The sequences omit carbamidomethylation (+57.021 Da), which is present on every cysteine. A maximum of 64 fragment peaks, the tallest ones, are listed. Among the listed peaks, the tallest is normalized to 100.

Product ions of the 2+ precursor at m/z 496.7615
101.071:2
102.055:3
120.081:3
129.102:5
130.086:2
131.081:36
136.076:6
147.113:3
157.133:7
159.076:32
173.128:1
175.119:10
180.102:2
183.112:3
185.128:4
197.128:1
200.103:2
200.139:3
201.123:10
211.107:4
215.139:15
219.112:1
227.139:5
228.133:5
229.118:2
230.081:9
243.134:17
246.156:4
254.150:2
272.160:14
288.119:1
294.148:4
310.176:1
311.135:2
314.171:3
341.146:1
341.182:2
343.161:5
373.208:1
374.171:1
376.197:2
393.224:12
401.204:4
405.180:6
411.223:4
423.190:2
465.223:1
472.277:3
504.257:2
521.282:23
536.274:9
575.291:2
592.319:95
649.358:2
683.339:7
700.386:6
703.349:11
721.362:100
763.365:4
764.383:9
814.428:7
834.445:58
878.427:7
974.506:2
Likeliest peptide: SALEAQFAR
Estimated probability: 0.99
Chemical formula: C43H69N13O14 | Theoretical neutral mass: 991.5087 Da | Mass error: -0.2 ppm | Explained intensity: 76% | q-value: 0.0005 | Observed mass: 991.508 Da | Residues the ladder does not order: S1-A2
Peak identities: 721.362 [y6], 592.319 [y5], 834.445 [y7], 131.081 [a2], 159.076 [b2], 521.282 [y4], 243.134 [internal-LE], 215.139 [internal-LE-CO], 272.160 [b3], 393.224 [y3], 703.349 [y6-H2O], 175.119 [y1], 157.133 [internal-AL-CO], 401.204 [b4], 246.156 [y2], 185.128 [internal-AL], 314.171 [internal-ALE], 120.081 [immonium F], 102.055 [immonium E], 376.197 [y3-NH3], 575.291 [y5-NH3], 101.071 [immonium Q], 504.257 [y4-NH3], 254.150 [b3-H2O], 200.103 [internal-AQ], 219.112 [internal-FA], 373.208 [a4]

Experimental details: The sample is from Nicotiana benthamiana. Recorded for this sample: material: leaf nuclear fractions and isolated Cajal bodies; extract: fluorescence-activated sorted nuclei and particles, crosslink reversed; method: label-free, Orbitrap Exploris 480, top20 HCD; pooled peak list. For digestion, trypsin was used. Fragment peaks have been charge-reduced to 1+ wherever their charge could be determined.